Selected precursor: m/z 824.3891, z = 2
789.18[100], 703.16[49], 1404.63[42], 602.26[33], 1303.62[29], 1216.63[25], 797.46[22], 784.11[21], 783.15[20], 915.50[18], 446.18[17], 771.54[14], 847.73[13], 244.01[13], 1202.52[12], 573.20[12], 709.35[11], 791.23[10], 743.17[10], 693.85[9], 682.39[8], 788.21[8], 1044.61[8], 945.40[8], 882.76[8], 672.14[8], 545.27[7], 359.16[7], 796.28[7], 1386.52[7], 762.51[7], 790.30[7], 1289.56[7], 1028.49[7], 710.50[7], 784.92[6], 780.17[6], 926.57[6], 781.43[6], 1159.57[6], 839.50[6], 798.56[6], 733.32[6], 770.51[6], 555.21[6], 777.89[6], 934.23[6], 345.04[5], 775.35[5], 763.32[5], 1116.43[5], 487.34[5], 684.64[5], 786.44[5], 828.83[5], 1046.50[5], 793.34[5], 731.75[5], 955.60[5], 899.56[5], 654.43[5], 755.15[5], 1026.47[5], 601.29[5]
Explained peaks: y_14^2 or y_7 (703.16), y_14 (1404.63), y_6 (602.26), y_13 (1303.62), y_12 (1216.63), y_9 (915.50), y_4 (446.18), b_2 (244.01), b_12 (1202.52), y_14-18^2 (693.85), y_10 (1044.61), b_9 (945.40), y_5 (545.27), y_3 (359.16), b_14-18 (1386.52), b_13 (1289.56), b_10-18 (1028.49), y_11 (1159.57), b_7 (733.32), b_3 (345.04), b_10 (1046.50), y_10-18 (1026.47)
Sequence: NETSGS[+27.9949]EVLTGVSDPK (prob. 85%)
Calculated mass: 1646.7635 Da
Mass error: +0.1 ppm
Explained intensity: 44%
Bonds covered: 11 of 15
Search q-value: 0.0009
Precursor neutral mass: 1646.764 Da

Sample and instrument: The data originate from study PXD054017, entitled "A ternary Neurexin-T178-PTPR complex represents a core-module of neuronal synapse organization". The study's record names Mus musculus and Rattus norvegicus. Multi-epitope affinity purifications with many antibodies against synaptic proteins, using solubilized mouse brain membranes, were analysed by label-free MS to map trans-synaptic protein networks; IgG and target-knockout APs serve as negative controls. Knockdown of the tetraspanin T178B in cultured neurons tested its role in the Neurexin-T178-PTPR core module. Experimental condition: material: brain membrane fraction; treatment: affinity purification with anti-GBRA1; method: Orbitrap Elite, CID top10. Proteins were proteolysed with trypsin. Fragment m/z values are accurate only to about 0.5.